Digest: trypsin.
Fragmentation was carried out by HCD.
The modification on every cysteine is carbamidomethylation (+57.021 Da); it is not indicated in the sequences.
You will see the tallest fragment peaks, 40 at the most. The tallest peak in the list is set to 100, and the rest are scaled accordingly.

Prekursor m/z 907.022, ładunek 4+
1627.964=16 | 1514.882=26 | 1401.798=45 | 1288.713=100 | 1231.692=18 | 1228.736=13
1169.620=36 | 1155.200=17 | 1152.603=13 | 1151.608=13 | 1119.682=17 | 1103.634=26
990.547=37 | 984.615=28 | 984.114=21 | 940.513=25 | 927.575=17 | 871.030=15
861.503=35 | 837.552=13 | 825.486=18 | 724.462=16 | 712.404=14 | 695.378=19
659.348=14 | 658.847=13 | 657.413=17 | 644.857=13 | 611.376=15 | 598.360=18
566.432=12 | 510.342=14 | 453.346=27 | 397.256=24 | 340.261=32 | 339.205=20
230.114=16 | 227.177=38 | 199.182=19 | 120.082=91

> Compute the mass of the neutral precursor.
3624.059 Da, obtained as 4 × (m/z − 1.00728).

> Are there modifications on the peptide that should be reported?
The answer is no.

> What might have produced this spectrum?
LGLSVQNLDTQFADGVILLLLIGQLEGFFLHLK, probability 98%

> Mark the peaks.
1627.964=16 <y14> | 1514.882=26 <y13> | 1401.798=45 <y12> | 1288.713=100 <y11> | 1231.692=18 <y10> | 1228.736=13 <y22^2+>
1169.620=36 <b11> | 1155.200=17 <y21^2+> | 1152.603=13 <b11-NH3> | 1151.608=13 <b11-H2O> | 1119.682=17 <y20^2+> | 1103.634=26 <y9>
990.547=37 <y8> | 984.615=28 <y17^2+ isotope> | 984.114=21 <y17^2+> | 940.513=25 <b9> | 927.575=17 <y16^2+> | 871.030=15 <y15^2+>
861.503=35 <y7> | 837.552=13 <?> | 825.486=18 <b8> | 724.462=16 <?> | 712.404=14 <b7> | 695.378=19 <b7-NH3>
659.348=14 <?> | 658.847=13 <?> | 657.413=17 <y5> | 644.857=13 <y11^2+> | 611.376=15 <?> | 598.360=18 <b6>
566.432=12 <?> | 510.342=14 <y4> | 453.346=27 <int. ILLL> | 397.256=24 <y3> | 340.261=32 <int. ILL> | 339.205=20 <?>
230.114=16 <int. TQ> | 227.177=38 <int. IL> | 199.182=19 <int. IL-CO> | 120.082=91 <imm F>

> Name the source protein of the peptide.
Gamma-parvin (PARVG, Q9HBI0), residues 227 to 259.